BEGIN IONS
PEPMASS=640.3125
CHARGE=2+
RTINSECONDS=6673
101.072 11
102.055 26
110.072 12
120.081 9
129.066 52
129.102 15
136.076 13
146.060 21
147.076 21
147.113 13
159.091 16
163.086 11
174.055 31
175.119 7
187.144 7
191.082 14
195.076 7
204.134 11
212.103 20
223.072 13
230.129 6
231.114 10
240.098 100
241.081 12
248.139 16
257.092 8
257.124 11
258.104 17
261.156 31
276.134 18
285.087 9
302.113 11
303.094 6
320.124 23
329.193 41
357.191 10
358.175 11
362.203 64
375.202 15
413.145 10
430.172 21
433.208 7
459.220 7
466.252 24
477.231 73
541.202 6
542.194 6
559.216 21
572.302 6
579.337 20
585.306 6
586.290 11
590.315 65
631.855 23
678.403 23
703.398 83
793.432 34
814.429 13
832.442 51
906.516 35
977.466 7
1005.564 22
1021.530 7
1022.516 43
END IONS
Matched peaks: 147.113 = y1+ +K, 204.134 = y2+ +G, 261.156 = y3+ +G, 362.203 = y4+ +T, 477.231 = y5+ +D, 590.315 = y6+ +I, 703.398 = y7+ +L, 832.442 = y8+ +E, 1022.516 = y9+ +W(kyn), 129.102 = y1-H2O+, 459.220 = y5-H2O+, 572.302 = y6-H2O+, 814.429 = y8-H2O+, 240.098 = b2-H2O+, 241.081 = b2-NH3+, 430.172 = b3-H2O+, 559.216 = b4-H2O+, 102.055 = a1+, 302.113 = int(W(kyn)E-H2O), 320.124 = int(W(kyn)E), 433.208 = int(W(kyn)EL), 101.072 = imm. Q, 159.091 = imm. W
Proposed sequence: EQW(kyn)ELIDTGGK
P(correct): 90%
Modifications: oxidation to kynurenine on W3 | Chemical formula: C55H86N14O21 | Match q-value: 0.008

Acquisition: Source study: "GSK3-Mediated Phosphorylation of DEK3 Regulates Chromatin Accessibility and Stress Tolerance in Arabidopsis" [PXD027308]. The material is from Arabidopsis thaliana. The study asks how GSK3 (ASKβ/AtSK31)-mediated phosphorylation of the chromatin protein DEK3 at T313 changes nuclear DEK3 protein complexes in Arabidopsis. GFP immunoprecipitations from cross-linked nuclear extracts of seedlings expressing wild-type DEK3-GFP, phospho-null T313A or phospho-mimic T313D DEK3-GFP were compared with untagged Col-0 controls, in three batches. Sample details: material: seedling nuclei; time: 10 days old; genotype: DEK3-GFP wild type; treatment: GFP immunoprecipitation; extract: anti-GFP pull-down of cross-linked nuclear extract. Cleaved with trypsin. Instrument: Q Exactive (fragmentation by HCD).